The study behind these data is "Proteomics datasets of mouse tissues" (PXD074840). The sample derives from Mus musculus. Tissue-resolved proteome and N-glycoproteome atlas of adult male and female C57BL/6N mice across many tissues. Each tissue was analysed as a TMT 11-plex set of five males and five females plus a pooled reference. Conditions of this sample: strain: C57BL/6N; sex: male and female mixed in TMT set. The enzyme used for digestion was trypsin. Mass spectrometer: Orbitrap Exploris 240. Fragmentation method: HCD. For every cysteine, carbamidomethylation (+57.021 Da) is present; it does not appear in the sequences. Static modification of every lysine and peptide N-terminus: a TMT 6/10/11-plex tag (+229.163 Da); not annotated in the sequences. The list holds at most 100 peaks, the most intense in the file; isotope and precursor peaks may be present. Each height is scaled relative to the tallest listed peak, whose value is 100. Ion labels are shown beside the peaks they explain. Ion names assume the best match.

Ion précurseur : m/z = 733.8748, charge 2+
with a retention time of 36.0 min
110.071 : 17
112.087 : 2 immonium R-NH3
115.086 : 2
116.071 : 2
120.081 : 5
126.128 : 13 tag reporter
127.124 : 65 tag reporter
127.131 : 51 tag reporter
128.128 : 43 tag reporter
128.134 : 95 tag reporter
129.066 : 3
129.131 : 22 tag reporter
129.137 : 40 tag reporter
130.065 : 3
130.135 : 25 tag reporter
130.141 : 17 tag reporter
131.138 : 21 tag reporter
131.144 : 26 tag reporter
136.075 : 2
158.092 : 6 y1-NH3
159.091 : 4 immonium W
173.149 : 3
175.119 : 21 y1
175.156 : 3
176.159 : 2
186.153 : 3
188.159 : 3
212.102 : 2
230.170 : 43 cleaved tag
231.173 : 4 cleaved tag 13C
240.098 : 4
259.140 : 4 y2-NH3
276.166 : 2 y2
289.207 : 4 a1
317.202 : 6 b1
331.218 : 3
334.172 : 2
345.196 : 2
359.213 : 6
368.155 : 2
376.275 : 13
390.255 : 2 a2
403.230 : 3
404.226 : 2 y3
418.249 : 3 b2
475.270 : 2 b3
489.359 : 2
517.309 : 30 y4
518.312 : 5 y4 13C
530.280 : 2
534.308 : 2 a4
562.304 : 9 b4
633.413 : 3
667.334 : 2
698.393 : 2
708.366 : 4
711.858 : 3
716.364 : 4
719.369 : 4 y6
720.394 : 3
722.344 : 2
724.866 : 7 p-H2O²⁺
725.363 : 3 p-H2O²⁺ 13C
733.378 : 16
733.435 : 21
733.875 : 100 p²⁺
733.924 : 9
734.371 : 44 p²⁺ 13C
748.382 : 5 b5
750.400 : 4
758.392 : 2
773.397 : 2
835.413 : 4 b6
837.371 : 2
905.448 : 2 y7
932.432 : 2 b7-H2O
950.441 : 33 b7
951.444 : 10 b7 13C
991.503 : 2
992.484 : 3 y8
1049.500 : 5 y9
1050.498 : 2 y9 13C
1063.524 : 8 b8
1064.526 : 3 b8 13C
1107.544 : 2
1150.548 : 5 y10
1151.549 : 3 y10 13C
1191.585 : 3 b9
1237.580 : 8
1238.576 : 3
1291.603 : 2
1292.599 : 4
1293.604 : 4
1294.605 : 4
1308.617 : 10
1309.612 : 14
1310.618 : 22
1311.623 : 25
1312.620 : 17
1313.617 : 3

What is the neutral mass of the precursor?
It comes to 1465.735 Da, via (m/z − 1.00728) × 2.

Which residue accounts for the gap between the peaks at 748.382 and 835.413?
Subtraction gives 87.031, which matches the residue mass of serine (S) (87.032).

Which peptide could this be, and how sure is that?
STGSWSDLQTR
Confidence: 99%

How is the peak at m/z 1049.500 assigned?
m/z 1049.500 is y9: the last 9 residues (GSWSDLQTR), charge 1+.

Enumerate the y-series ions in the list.
y1, y2, y3, y4, y6, y7, y8, y9 and y10.

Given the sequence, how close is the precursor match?
The m/z should be 733.8755 in theory, so the error is -0.9 ppm.